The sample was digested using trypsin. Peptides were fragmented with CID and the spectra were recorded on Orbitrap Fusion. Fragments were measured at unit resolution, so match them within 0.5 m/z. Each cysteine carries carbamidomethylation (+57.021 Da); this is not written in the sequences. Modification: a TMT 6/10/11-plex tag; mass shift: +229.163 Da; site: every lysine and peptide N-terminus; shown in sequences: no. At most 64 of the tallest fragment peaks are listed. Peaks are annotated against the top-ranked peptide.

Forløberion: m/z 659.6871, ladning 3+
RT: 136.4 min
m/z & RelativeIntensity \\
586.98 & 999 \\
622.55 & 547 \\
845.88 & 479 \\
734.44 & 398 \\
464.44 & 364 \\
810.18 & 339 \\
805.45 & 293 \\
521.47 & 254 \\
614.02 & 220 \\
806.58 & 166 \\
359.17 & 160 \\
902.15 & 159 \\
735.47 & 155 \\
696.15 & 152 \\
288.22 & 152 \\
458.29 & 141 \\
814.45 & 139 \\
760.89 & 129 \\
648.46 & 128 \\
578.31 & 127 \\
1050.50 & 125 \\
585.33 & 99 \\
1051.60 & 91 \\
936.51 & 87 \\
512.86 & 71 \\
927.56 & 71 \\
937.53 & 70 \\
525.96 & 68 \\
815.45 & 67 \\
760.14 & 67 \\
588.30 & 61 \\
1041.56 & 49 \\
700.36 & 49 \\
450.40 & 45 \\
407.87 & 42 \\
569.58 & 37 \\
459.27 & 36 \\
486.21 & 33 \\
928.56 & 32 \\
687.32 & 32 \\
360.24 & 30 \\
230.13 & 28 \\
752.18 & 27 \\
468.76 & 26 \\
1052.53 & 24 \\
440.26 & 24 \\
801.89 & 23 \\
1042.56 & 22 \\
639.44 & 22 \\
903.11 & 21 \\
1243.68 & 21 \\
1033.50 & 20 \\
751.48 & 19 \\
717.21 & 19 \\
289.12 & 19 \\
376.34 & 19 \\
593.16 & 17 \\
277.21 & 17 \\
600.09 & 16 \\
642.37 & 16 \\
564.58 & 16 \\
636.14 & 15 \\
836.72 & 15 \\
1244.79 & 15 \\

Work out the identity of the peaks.
mz,ion
288.22,y2
359.17,y3
458.29,y4
734.44,y6
805.45,y7
936.51,y8
468.76,y8²⁺
1050.50,y9
525.96,y9²⁺
639.44,y11²⁺
486.21,b3
585.33,b4
700.36,b5
814.45,b6
927.56,b7
464.44,b7²⁺
1041.56,b8
521.47,b8²⁺
586.98,b9²⁺
1243.68,b10
622.55,b10²⁺
696.15,b11²⁺
810.18,b13²⁺
845.88,b14²⁺
902.15,b15²⁺
440.26,y4-H2O
1033.50,y9-NH3
360.24,y3 M+1
459.27,y4 M+1
735.47,y6 M+1
806.58,y7 M+1
815.45,b6 M+1
928.56,b7 M+1
1042.56,b8 M+1
1051.60,y9 M+1
1244.79,b10 M+1

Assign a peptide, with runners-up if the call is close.
ANAVDNLNMAFEVALR
Probability correct: 0.99

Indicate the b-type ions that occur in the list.
b3, b4, b5, b6, b7, b8, b9, b10, b11, b13, b14 and b15.

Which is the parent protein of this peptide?
Alpha-actinin A (PAPYR_10900, A0ABQ8U4V7), residues 179 to 194.